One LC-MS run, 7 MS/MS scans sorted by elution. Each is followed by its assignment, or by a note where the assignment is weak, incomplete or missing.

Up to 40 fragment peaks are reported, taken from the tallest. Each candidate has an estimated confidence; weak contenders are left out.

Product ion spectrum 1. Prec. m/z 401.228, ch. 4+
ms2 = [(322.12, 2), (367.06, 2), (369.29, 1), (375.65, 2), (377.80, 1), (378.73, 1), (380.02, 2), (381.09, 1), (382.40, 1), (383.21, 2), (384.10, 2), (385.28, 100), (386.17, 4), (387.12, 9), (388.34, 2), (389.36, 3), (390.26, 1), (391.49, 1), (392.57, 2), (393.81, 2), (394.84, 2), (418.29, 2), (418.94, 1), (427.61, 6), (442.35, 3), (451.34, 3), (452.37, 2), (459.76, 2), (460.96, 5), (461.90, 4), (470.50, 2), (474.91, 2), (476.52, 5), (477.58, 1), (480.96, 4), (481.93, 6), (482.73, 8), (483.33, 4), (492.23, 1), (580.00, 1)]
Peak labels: no assignments
First choice: no confident match

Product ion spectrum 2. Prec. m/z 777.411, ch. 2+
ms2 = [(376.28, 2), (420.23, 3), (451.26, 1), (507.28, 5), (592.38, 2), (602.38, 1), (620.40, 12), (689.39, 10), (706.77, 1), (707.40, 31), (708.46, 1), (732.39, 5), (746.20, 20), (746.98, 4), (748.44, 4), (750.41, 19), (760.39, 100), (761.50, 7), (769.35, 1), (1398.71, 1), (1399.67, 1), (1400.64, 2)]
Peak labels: no assignments
First choice: unidentified

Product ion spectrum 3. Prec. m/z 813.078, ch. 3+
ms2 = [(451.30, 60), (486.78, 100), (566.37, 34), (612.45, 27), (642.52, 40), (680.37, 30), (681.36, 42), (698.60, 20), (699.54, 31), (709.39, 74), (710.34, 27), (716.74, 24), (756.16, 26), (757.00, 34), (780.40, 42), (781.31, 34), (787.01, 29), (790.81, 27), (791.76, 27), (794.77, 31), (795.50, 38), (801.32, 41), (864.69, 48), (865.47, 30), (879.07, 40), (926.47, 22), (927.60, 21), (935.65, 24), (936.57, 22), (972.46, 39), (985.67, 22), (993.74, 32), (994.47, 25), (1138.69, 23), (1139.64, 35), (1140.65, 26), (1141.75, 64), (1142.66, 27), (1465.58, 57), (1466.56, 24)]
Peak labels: no assignments
First choice: no peptide assigned

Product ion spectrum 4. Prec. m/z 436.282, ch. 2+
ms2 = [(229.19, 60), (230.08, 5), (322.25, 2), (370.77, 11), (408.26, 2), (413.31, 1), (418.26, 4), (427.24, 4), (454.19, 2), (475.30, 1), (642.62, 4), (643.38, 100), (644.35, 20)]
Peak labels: no assignments
First choice: unassigned

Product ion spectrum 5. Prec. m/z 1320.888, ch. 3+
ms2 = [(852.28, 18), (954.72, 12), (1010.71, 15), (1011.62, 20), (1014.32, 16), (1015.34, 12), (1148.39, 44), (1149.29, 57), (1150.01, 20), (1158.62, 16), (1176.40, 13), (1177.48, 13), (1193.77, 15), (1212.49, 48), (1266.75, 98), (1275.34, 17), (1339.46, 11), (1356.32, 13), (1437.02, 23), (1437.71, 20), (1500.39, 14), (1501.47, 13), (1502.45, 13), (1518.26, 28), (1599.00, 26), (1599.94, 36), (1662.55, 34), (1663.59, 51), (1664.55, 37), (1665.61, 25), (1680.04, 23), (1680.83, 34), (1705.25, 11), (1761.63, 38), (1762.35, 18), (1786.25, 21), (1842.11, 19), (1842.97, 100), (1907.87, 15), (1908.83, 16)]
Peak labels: no assignments
First choice: unidentified

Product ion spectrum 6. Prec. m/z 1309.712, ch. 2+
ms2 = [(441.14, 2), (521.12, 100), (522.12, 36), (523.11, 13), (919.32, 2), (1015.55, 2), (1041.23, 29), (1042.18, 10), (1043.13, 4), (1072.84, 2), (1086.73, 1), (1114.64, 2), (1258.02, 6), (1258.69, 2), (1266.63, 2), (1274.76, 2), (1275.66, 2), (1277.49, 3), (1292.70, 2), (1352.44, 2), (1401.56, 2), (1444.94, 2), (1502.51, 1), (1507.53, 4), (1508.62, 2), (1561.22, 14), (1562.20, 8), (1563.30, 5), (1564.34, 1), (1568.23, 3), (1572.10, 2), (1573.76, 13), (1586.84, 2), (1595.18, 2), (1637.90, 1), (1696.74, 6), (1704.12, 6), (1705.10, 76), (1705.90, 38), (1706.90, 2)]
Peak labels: no assignments
First choice: no peptide assigned

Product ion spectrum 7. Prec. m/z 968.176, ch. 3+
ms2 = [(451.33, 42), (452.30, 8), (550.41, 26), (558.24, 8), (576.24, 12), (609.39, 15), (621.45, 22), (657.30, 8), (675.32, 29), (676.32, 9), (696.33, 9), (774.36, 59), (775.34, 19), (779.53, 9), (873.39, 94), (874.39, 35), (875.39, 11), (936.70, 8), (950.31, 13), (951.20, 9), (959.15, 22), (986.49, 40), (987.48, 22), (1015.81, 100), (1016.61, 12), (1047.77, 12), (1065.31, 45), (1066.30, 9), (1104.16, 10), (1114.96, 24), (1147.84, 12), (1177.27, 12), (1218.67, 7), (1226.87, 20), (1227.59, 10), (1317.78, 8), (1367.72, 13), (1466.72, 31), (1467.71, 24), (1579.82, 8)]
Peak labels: no assignments
First choice: unknown

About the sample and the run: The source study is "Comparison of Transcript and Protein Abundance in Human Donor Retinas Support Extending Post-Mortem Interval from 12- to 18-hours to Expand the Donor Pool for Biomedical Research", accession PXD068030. The analysed material came from Homo sapiens. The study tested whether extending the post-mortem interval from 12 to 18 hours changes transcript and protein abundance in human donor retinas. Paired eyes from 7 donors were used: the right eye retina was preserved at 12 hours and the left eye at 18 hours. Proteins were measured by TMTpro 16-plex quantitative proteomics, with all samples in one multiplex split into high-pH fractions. Sample details: material: retina (macular punch inferior to fovea); mixed in multiplex: post-mortem interval 12 h and 18 h, 7 donors; fraction: high pH fraction 22% acetonitrile. For digestion, trypsin was used. The fragmentation method was CID, and the measurements were made on Orbitrap Eclipse. Expect fragment mass errors of up to 0.5 m/z.